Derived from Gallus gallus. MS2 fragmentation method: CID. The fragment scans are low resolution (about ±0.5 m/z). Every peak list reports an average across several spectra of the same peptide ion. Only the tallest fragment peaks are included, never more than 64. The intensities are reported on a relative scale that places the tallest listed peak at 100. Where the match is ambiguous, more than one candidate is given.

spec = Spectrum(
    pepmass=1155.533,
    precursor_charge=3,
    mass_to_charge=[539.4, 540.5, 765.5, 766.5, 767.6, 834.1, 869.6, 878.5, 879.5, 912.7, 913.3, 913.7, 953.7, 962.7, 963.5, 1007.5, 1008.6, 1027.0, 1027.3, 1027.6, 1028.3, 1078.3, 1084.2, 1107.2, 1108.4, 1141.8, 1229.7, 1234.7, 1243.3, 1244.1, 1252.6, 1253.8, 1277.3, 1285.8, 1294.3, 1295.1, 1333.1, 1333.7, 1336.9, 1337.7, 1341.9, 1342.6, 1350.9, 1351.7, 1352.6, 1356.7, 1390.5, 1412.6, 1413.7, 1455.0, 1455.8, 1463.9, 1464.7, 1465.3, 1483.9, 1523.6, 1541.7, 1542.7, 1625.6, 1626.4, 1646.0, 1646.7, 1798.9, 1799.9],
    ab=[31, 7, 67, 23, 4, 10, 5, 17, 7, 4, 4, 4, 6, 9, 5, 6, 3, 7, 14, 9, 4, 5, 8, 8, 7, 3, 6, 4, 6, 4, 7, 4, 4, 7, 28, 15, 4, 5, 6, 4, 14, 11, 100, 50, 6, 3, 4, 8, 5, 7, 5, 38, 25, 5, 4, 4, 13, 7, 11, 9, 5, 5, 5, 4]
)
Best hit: SKPWGENIC(cam)NHVEDASVEC(cam)SGTEIPEPGPLR
Confidence: very strong, 99%
Other contenders: none close
Mods: carbamidomethylation on C9 and carbamidomethylation on C19 | Monoisotopic mass: 3463.5773 Da | Explained intensity: 64% | Order not fixed by the main ion series: S1-K2, P3-W4, G5-N7, C9-D14, S16-V17, S20-T22, P25-E26, P27-L30
Peak assignments: 539.4 -> y5; 765.5 -> y7 +PE; 878.5 -> y8 +I; 1007.5 -> y9 +E; 1252.6 -> y12 +SGT; 1412.6 -> y13 +C(cam); 1541.7 -> y14 +E; 1798.9 -> y17 +ASV; 1277.3 -> y23++; 1333.7 -> y24++ +I; 1483.9 -> y27++ +GEN; 1625.6 -> y29++ +PW; 834.1 -> b14++; 869.6 -> b15++ +A; 962.7 -> b17++ +SV; 1027.3 -> b18++ +E; 1107.2 -> b19++ +C(cam); 1229.7 -> b22++ +SGT; 1294.3 -> b23++ +E; 1350.9 -> b24++ +I; 1463.9 -> b26++ +PE; 1646.0 -> b30++; 1234.7 -> y12-H2O; 540.5 -> y5 iso1; 766.5 -> y7 iso1; 879.5 -> y8 iso1; 1008.6 -> y9 iso1; 1413.7 -> y13 iso1; 1542.7 -> y14 iso1; 1799.9 -> y17 iso1